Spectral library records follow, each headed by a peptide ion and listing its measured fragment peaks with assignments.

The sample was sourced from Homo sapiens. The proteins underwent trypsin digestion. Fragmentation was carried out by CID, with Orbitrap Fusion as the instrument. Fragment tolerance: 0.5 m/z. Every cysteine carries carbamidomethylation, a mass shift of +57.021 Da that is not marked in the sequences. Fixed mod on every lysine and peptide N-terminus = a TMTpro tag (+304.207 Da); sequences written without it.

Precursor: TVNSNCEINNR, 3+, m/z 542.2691
mass:530.87; intensity:100.0
mass:403.26; intensity:55.1; label:y3
mass:490.93; intensity:44.2; label:b6(2+)
mass:516.30; intensity:27.4; label:y4
mass:645.40; intensity:24.3; label:y5
mass:503.74; intensity:21.9; label:y8(2+)
mass:525.27; intensity:20.4
mass:611.76; intensity:20.2; label:b8(2+)
mass:506.45; intensity:19.3
mass:603.19; intensity:17.0
mass:555.39; intensity:16.0; label:b7(2+)
mass:509.90; intensity:15.8
mass:501.34; intensity:15.2
mass:619.39; intensity:15.1; label:b3
mass:805.38; intensity:12.6; label:y6
mass:401.91; intensity:12.2; label:b5-18(2+)
mass:536.26; intensity:12.1; label:p-18(3+)
mass:505.35; intensity:11.0; label:b2
mass:482.09; intensity:10.8
mass:517.35; intensity:10.6; label:y4 13C
mass:533.06; intensity:10.6
mass:524.35; intensity:10.6
mass:612.41; intensity:9.7
mass:548.35; intensity:9.2
mass:504.42; intensity:8.9
mass:646.40; intensity:8.8; label:y5 13C
mass:410.81; intensity:8.6; label:b5(2+)
mass:404.25; intensity:8.0; label:y3 13C
mass:419.34; intensity:7.9
mass:495.11; intensity:7.7
mass:490.15; intensity:7.7
mass:460.22; intensity:7.2; label:y7(2+)
mass:603.86; intensity:7.0
mass:353.87; intensity:6.4
mass:500.43; intensity:6.3
mass:820.45; intensity:6.3; label:b5
mass:527.53; intensity:6.1
mass:289.21; intensity:6.1; label:y2
mass:706.41; intensity:5.9; label:b4
mass:526.39; intensity:5.8
mass:533.96; intensity:5.7
mass:310.19; intensity:5.6
mass:406.32; intensity:5.4; label:b1
mass:451.47; intensity:5.4
mass:519.99; intensity:5.3
mass:806.40; intensity:5.1; label:y6 13C
mass:521.29; intensity:5.0
mass:445.41; intensity:4.8
mass:725.99; intensity:4.3
mass:492.94; intensity:4.1
mass:422.43; intensity:4.0
mass:546.47; intensity:3.9
mass:522.21; intensity:3.6
mass:492.08; intensity:3.6
mass:487.12; intensity:3.6
mass:821.51; intensity:3.5; label:b5 13C
mass:735.69; intensity:3.5
mass:394.41; intensity:3.3
mass:274.73; intensity:3.3
mass:620.41; intensity:3.2; label:b3 13C
mass:523.18; intensity:3.2
mass:717.34; intensity:3.2
mass:495.90; intensity:3.1
mass:510.86; intensity:3.1
Assignment confidence: confident